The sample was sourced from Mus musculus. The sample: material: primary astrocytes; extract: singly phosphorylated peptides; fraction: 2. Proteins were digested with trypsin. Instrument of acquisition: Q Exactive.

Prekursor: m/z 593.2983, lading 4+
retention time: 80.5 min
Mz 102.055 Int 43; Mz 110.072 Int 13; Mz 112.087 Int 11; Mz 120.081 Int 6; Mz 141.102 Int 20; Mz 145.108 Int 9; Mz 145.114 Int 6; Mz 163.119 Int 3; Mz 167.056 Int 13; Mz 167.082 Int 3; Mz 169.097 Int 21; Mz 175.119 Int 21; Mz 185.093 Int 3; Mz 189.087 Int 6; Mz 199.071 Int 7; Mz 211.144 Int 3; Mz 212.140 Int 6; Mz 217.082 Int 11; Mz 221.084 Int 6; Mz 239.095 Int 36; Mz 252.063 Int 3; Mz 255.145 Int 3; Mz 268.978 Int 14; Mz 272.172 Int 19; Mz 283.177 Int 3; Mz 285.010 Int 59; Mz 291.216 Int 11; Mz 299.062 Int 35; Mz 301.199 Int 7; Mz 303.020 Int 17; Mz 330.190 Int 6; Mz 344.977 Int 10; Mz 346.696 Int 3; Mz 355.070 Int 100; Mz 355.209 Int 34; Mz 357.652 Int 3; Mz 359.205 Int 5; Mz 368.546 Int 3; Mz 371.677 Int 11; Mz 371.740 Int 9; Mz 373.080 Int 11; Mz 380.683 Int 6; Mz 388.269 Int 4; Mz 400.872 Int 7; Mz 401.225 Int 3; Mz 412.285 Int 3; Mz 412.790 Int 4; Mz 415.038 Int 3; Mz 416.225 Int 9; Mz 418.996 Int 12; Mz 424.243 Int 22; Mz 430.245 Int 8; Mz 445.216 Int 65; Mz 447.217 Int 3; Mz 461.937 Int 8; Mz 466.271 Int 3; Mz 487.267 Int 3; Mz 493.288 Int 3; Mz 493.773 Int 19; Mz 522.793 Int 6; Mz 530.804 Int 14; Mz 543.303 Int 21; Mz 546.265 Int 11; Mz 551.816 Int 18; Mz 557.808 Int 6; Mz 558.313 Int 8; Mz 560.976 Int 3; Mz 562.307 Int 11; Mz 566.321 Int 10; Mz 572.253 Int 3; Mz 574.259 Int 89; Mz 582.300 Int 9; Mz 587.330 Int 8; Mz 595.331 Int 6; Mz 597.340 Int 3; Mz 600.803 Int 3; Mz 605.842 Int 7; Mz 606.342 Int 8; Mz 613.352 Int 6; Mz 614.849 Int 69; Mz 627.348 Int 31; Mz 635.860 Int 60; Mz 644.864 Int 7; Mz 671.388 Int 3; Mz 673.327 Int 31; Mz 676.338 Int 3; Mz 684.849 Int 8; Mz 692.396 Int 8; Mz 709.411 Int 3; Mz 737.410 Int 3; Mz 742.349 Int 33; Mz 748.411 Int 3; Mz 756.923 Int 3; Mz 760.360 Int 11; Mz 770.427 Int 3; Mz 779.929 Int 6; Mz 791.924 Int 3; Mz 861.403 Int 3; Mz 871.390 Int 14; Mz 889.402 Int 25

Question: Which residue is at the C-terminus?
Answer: R (arginine).

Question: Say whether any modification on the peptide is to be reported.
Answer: Yes, an iTRAQ 4-plex tag on the N-terminus and phosphorylation on S15.

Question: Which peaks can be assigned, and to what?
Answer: 175.119: y1+; 272.172: y2+; 359.205: y3+; 709.411: y6+; 355.209: y6++; 600.803: y10++; 400.872: y10+++; 684.849: y12++; 330.190: b3+; 445.216: b4+; 574.259: b5+; 673.327: b6+; 760.360: b7+; 889.402: b8+; 255.145: y2-NH3+; 595.331: y5-NH3+; 346.696: y6-NH3++; 551.816: y10-H3PO4++; 587.330: y11-H3PO4++; 635.860: y12-H3PO4++; 676.338: y12-NH3++; 756.923: y14-H3PO4++; 742.349: b7-H2O+; 871.390: b8-H2O+; 546.265: a5+; 861.403: a8+; 493.288: internal PAPAR; 102.055: immonium E; 112.087: immonium R-NH3; 145.108: whole tag

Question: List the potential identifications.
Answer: [+144.1021]-GAGDEVSELPAPARS[+79.9663]PPRSPR
ID confidence: 99%
Also possible: none in contention

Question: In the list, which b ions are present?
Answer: b3, b4, b5, b6, b7 and b8.

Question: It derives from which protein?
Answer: Voltage-dependent calcium channel beta subunit-associated regulatory protein (Cbarp, Q66L44), residues 506 to 526.

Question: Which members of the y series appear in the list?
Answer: y1, y2, y3, y6, y10 and y12.